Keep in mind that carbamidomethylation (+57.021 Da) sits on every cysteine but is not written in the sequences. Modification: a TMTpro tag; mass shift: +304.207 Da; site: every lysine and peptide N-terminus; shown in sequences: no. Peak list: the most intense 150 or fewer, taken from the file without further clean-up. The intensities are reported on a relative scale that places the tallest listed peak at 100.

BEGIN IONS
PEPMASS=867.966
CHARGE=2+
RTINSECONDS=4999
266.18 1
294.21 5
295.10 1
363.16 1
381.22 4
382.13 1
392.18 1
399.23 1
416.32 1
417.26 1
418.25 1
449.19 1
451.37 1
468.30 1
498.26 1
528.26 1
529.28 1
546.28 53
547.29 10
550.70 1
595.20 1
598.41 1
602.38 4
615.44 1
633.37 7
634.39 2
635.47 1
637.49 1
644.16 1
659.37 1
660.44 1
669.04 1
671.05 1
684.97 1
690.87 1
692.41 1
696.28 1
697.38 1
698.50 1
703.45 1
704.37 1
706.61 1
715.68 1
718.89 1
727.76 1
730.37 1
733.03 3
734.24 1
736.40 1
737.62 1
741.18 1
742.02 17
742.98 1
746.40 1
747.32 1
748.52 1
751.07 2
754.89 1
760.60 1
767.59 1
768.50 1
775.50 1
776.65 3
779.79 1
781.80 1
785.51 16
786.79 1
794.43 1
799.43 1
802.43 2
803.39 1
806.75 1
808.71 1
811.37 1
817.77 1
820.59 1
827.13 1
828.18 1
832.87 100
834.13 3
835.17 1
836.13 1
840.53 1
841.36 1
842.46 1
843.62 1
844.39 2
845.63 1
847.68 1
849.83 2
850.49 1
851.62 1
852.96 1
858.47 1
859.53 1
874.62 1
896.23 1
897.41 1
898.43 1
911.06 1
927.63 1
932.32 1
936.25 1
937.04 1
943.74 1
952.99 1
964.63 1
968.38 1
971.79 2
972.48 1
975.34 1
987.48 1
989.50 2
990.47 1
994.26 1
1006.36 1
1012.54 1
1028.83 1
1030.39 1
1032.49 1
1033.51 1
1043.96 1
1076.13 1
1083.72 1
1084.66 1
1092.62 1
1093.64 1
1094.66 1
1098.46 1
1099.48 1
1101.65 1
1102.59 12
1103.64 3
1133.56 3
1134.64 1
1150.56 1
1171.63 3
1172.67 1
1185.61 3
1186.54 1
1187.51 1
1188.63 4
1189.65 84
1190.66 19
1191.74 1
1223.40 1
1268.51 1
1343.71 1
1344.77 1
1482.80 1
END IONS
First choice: SPITGNDLSPPVSF
How sure: confident
Mods: only the fixed ones
Calculated mass: 1733.9161 Da
Share of listed intensity explained: 46%
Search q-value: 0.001
From protein: Glycine--tRNA ligase (GARS1, P41250)
Protein positions: 265-278
Protein's organism: Homo sapiens
Cleavage: one end was not made by the enzyme
Identified fragments:
- b9, 1189.65
- y5, 546.28
- b9 isotope, 1190.66
- b8, 1102.59
- y5 isotope, 547.29
- y6, 633.37
- b3, 602.38
- b9-H2O, 1171.63
- b8 isotope, 1103.64
- y11, 1133.56
- y6 isotope, 634.39
- b9-H2O isotope, 1172.67
- y11 isotope, 1134.64

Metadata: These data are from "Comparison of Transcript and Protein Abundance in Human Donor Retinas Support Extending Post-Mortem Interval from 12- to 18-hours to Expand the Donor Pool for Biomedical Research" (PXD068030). Taxonomy: Homo sapiens. Experimental condition: material: retina (macular punch inferior to fovea); mixed in multiplex: post-mortem interval 12 h and 18 h, 7 donors; fraction: high pH fraction 23% acetonitrile. The proteins had been digested by trypsin. Peptides were fragmented with CID and the spectra were recorded on Orbitrap Eclipse. Fragments were measured at unit resolution, so match them within 0.5 m/z.